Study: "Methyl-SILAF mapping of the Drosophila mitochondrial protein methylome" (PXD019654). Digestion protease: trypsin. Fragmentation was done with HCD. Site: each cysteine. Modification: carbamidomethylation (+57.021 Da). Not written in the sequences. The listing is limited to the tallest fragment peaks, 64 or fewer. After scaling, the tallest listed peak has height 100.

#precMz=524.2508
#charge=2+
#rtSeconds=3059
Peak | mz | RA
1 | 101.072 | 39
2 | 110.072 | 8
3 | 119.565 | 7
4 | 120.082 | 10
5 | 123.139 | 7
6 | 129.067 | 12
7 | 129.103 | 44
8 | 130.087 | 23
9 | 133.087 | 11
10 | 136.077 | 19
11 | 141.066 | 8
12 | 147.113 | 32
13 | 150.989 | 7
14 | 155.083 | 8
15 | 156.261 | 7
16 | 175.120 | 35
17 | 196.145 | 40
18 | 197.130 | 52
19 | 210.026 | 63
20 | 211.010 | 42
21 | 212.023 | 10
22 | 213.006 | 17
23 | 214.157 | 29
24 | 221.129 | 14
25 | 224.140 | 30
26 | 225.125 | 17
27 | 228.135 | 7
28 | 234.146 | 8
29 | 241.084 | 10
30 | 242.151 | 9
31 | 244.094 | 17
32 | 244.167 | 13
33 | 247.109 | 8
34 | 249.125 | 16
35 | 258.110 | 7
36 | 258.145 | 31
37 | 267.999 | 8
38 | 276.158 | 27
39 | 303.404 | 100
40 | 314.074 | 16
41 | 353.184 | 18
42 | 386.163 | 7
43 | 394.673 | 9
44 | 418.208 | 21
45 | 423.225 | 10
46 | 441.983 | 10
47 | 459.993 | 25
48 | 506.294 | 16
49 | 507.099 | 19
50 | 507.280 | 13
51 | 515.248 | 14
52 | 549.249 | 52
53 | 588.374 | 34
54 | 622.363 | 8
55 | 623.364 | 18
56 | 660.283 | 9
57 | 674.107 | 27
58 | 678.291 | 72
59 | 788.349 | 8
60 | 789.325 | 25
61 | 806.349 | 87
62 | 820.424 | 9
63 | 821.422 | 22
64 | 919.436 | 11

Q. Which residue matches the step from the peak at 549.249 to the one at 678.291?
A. gap=129.042; residue=glutamate (E); residue mass=129.043

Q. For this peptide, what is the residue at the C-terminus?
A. Residue: arginine (R).

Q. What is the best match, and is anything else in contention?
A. QLQEMNER (prob. 99%)

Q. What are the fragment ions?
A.
101.072: a1
175.120: y1
214.157: a2
224.140: b2-H2O
225.125: b2-NH3
242.151: b2
353.184: b3-NH3
394.673: y6-H2O²⁺
418.208: y3
515.248: precursor-H2O²⁺
549.249: y4
660.283: y5-H2O
678.291: y5
789.325: y6-NH3
806.349: y6
919.436: y7

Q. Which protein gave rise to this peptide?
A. Gag protein (gag, O01350), residues 77 to 84.